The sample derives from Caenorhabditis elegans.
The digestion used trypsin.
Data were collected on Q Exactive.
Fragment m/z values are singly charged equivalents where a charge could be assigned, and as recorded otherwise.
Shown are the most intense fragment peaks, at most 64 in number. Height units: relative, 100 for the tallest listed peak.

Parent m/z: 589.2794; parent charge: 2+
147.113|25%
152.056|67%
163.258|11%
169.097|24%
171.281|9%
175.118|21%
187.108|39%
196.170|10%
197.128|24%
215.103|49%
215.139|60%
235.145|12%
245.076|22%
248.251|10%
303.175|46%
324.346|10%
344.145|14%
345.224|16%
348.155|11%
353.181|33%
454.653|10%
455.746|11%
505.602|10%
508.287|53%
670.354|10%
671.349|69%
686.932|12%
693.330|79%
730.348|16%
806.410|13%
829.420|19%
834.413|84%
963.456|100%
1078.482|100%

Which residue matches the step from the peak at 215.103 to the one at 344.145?
Here the gap is 129.042, a match for glutamate (E) with its residue mass of 129.043.

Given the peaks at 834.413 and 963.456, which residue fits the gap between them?
Between the peaks lies a gap of 129.043, matching glutamate (E), for which the residue mass is 129.043.

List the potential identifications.
1. VDEYYYGIR: firm

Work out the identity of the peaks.
175.118 = y1, 187.108 = a2, 215.103 = b2, 245.076 = DE internal, 344.145 = b3, 345.224 = y3, 508.287 = y4, 671.349 = y5, 834.413 = y6, 963.456 = y7, 1078.482 = y8

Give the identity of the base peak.
At m/z 1078.482 the ion is y8, which denotes the last 8 residues (DEYYYGIR), charge 1+.